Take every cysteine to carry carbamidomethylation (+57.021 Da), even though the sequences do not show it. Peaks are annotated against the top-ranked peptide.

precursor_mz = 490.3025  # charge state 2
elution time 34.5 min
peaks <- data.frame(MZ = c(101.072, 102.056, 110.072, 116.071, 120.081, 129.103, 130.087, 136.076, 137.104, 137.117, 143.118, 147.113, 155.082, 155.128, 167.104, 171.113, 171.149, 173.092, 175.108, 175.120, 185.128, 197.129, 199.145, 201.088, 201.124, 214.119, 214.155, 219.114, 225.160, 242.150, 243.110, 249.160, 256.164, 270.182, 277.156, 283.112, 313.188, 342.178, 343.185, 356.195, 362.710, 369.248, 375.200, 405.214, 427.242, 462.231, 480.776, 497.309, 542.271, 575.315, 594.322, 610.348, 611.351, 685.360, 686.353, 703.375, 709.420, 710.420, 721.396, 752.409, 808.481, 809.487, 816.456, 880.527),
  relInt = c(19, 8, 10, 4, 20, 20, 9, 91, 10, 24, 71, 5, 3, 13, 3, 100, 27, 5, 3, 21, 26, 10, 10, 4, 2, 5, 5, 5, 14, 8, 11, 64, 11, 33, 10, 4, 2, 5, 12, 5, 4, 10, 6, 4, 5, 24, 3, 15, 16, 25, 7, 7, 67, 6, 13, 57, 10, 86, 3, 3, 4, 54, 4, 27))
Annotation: y1 +R[+10.0083] 185.13, y2 +A 256.16, y4 +QI 497.31, y4²⁺ 249.16, y6 +VN 710.42, y7 +V 809.49, y8 +A 880.53, b2 +VA 171.11, b3 +V 270.18, b4 +V 369.25, b6 +NQ 611.35, b6-NH3 594.32, a2 143.12, int. VV-CO 171.15, int. VV 199.15, int. VN 214.12, int. QI-CO 214.16, int. QI 242.15, int. NQ 243.11, int. VVN 313.19, int. VNQ 342.18, int. NQI 356.20, imm Q 101.07
Match: VAVVNQIAR[+10.0083]
ID confidence: 0.99
Calculated mass: 978.5850 Da
Error: +5.6 ppm
Explained intensity: 57%
Bonds covered: 8 of 8
Protein: Spectrin beta chain, non-erythrocytic 1 (SPTBN1, Q01082)
Location: 905-913
Residues the ladder does not order: none

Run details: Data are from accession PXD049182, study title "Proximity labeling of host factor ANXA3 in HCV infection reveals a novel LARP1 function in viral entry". Enzymatic digestion was performed using trypsin. Fragment spectra were generated by HCD and measured on Q Exactive.